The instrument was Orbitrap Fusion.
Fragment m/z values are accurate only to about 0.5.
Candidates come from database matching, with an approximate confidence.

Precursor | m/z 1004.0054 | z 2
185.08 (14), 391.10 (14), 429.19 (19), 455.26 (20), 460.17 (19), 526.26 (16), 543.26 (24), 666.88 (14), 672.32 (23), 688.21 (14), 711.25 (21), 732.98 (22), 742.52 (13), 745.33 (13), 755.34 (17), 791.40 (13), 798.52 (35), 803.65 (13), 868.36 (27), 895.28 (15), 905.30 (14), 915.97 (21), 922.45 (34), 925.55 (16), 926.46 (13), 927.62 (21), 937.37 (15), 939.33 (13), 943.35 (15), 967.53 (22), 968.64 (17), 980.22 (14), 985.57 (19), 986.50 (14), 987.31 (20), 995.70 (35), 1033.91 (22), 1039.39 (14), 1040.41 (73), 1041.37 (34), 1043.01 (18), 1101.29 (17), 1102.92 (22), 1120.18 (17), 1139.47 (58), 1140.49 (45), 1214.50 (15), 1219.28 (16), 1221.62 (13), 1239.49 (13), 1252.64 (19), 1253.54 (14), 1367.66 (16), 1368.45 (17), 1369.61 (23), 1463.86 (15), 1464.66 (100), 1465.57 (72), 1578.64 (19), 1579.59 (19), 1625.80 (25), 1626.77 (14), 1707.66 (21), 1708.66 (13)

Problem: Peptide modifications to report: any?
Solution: Yes, report a heavy SILAC label on K2 and a heavy SILAC label on R17.

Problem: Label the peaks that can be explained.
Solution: 185.08 = y1 | 455.26 = y4 | 711.25 = y6 | 798.52 = y7 | 1040.41 = y9 | 1139.47 = y10 | 1252.64 = y11 | 1367.66 = y12 | 1464.66 = y13 | 732.98 = y13(2+) | 1578.64 = y14 | 1707.66 = y15 | 922.45 = y16(2+) | 429.19 = b3 | 543.26 = b4 | 755.34 = b6 | 868.36 = b7 | 967.53 = b8 | 526.26 = b4-NH3 | 968.64 = b8 iso1 | 1041.37 = y9 iso1 | 1140.49 = y10 iso1 | 1253.54 = y11 iso1 | 1465.57 = y13 iso1 | 1579.59 = y14 iso1 | 1708.66 = y15 iso1

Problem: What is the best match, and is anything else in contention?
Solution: YK(+8.01)ENPDIVNQSQQAQAR(+10.01) (99%)

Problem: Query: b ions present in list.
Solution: b3, b4, b6, b7 and b8.

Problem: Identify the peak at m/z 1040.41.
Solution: That's y9 at m/z 1040.41, in other words the last 9 residues (NQSQQAQAR), charge 1+.